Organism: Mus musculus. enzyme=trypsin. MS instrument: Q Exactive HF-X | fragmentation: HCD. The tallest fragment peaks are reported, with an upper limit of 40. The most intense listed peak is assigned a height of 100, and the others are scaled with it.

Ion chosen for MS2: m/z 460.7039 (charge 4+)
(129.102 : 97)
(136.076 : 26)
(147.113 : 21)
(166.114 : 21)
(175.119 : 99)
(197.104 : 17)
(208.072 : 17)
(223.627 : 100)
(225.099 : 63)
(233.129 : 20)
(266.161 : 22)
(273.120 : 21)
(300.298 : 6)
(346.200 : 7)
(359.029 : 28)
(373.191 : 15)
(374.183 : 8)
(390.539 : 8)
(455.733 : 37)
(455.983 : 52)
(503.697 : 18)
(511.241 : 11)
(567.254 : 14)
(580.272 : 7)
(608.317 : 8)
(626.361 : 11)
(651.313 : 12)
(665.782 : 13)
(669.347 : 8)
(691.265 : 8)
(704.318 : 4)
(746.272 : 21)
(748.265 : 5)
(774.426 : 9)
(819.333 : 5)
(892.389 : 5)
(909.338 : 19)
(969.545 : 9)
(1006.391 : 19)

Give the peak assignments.
y_1 175.119
y_2^2+ 166.114
y_3^2+ 223.627
y_5^2+ 374.183
y_7^2+ 511.241
y_10^2+ 704.318
b_5 691.265
b_6 819.333
b_7-CH4SO 892.389

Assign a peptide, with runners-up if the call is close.
RM[Oxidation]EEEQHHWDDRR, probability 99%

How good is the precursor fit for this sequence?
Computed m/z 460.7039, giving -0.1 ppm error.

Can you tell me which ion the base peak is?
Peak m/z 223.627 -> y_3^2+: the last 3 residues (DRR), charge 2+.

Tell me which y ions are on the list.
y1, y2, y3, y5, y7 and y10.